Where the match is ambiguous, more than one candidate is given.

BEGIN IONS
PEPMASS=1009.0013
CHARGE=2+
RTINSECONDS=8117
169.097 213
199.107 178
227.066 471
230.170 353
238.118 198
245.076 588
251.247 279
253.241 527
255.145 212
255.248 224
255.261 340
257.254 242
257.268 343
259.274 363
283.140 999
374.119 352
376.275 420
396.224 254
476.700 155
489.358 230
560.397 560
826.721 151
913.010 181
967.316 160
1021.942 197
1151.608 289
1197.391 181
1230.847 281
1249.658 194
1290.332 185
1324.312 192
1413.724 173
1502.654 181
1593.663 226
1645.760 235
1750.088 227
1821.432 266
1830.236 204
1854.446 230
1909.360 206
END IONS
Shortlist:
- [+42.0106]-SDEPANLPPSYEDAIK[+229.1629]: highly likely
Modifications: acetylation on the N-terminus and a TMT 6/10/11-plex tag on K16; Chemical formula: C86[13C]4H138N19[15N]O32; Monoisotopic mass: 2015.9891 Da; Mass error: -0.5 ppm; Bond coverage: 6 of 15; Species: Mytilus galloprovincialis; Observed mass: 2015.988 Da
Peak annotations: b2-H2O 227.066; tag ion 230.170; b2 245.076; PAN internal 283.140; b3 374.119; y1 376.275; PANL internal 396.224; y2 489.358; y3 560.397; y8 1151.608

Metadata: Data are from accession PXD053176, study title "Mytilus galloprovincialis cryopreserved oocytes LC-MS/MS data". In terms of species, the sample is from Mytilus galloprovincialis. Recorded for this sample: material: oocytes; multiplexed conditions: seawater control, DMSO 1.5 M, ethylene glycol 1.5 M, each cryoprotectant with flash freezing or monitored slow freezing; fraction: 1. Digestion enzyme: trypsin. Spectrometer: LTQ Orbitrap Elite.